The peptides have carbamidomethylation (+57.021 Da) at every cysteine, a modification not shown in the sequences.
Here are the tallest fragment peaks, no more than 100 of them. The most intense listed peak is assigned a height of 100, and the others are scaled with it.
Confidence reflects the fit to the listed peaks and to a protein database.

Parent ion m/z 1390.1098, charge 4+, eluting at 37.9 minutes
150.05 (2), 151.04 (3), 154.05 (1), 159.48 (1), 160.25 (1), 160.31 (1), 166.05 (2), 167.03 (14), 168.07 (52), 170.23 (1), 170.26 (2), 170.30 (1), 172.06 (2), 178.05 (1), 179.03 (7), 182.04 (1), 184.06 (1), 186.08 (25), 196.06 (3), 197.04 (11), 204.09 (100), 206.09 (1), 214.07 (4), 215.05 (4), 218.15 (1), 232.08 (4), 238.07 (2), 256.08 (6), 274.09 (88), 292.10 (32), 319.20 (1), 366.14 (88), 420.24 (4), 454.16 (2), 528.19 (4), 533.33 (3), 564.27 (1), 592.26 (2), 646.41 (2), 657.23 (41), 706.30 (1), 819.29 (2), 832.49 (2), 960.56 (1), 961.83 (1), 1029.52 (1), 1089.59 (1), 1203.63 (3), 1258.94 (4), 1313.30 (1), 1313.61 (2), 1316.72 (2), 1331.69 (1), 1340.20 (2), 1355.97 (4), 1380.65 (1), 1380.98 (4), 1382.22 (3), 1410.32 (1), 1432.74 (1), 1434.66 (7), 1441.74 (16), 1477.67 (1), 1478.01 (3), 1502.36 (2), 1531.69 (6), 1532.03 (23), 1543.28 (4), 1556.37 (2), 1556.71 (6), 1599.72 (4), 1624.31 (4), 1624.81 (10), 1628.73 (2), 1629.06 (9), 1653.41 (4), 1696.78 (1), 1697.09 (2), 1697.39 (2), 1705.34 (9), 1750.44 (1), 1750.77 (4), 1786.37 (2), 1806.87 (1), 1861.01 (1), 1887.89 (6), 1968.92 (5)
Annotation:
ion	m/z
ox HexNAc	204.09
ox HexHexNAc	366.14
ox NeuAc-H2O	274.09
ox HexNAc-2H2O	168.07
ox HexHexNAcNeuAc	657.23
ox NeuAc	292.10
ox HexNAc-H2O	186.08
Y1²⁺	1441.74
Y3²⁺ M+1	1624.81
Y4²⁺	1705.34
Y3²⁺	1624.31
Y2²⁺	1543.28
y4	420.24
ox Hex2HexNAc	528.19
y5	533.33
y10	1203.63
Y5²⁺	1786.37
Y0²⁺	1340.20
y6	646.41
y7	832.49
b5	592.26
y11	1316.72
a5	564.27
y3	319.20
y9	1089.59
y8	960.56
y17	1861.01
y2	218.15
b6	706.30
Candidates, best first:
  MVSHHNLTTGATLINEQWLLTTAK carrying about 2878 Da of N-glycan of unsettled composition (0.90)

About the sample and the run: Experimental condition: material: plasma. Digestion was done with trypsin. Fragmentation mode: HCD.